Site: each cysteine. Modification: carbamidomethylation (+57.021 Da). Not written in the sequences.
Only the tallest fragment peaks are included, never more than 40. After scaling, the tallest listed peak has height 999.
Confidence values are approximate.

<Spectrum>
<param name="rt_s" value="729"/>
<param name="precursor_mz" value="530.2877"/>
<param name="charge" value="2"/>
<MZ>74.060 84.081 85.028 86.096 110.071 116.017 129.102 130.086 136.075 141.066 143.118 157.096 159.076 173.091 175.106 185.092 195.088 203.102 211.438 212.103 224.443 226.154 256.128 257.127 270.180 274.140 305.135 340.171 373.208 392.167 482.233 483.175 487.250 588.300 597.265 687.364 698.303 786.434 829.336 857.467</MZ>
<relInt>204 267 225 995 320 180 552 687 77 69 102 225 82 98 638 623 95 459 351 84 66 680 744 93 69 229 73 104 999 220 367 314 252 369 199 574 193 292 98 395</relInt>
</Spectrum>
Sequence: TTAVVTNPKE (99%)
Modified residues: none; Elemental formula: C45H78N12O17; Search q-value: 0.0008; Protein match: Transthyretin (TTR, P02766); Protein positions: 138-147; Cleavage: one end was not made by the enzyme; Residues whose order the peaks leave open: P8-E10
Assigned peaks:
ion	m/z
b4	373.208
b3-H2O	256.128
internal-PK	226.154
a2	175.106
b2-H2O	185.092
b7	687.364
b2	203.102
y8	857.467
y5	588.300
y7	786.434
imm. K-NH3	84.081
y4	487.250
b3	274.140
a1	74.060
internal-TA	173.091
internal-NP	212.103
internal-AVV	270.180

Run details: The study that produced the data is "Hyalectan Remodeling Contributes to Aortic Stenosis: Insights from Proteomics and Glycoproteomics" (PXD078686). The sample analysed here came from Homo sapiens. Experimental condition: material: aortic valve leaflet; extract: 4 M guanidine hydrochloride extract (core matrisome), deglycosylated. Enzymatic digestion was performed using trypsin. Peptides were fragmented with HCD and the spectra were recorded on Q Exactive HF.